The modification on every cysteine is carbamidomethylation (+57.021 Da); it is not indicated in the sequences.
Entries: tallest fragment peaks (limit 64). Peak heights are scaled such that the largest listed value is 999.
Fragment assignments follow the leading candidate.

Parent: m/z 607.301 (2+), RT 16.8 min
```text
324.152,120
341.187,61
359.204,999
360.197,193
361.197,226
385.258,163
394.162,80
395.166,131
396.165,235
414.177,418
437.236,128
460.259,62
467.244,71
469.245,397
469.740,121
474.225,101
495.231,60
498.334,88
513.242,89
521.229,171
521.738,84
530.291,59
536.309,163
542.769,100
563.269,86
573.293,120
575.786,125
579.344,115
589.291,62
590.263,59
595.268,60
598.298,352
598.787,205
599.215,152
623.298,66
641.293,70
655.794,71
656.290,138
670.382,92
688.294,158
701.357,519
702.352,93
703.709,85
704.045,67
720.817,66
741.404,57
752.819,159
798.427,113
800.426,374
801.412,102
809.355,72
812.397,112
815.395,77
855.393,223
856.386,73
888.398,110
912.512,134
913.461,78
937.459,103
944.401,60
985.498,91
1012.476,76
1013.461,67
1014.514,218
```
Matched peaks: 341.187 -> y3-H2O; 359.204 -> y3; 396.165 -> b3-H2O; 414.177 -> b3; 469.245 -> y8 2+; 474.225 -> y4; 495.231 -> b4-H2O; 513.242 -> b4; 573.293 -> y5; 598.298 -> p-H2O 2+; 598.787 -> p-NH3 2+; 623.298 -> b5-H2O; 641.293 -> b5; 701.357 -> y6; 800.426 -> y7; 855.393 -> b7
Match: EFHVQVDPSR, 0.99
Elemental formula: C53H80N16O17; Theoretical neutral mass: 1212.5887 Da; Bonds covered: 6 of 9; Protein: Heavy metal efflux pump, CzcA family (MXAN_7437, Q1CVN1); Precursor neutral mass: 1212.587 Da; Residues the ladder does not order: E1-F2, P8-R10

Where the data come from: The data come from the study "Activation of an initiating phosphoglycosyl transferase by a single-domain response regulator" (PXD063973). The sample under study is from Myxococcus xanthus DK 1622. The sample: strain: DK1622 background; material: cells. The protein sample was treated with trypsin for digestion. Instrument: Orbitrap Exploris 480; fragmentation: HCD.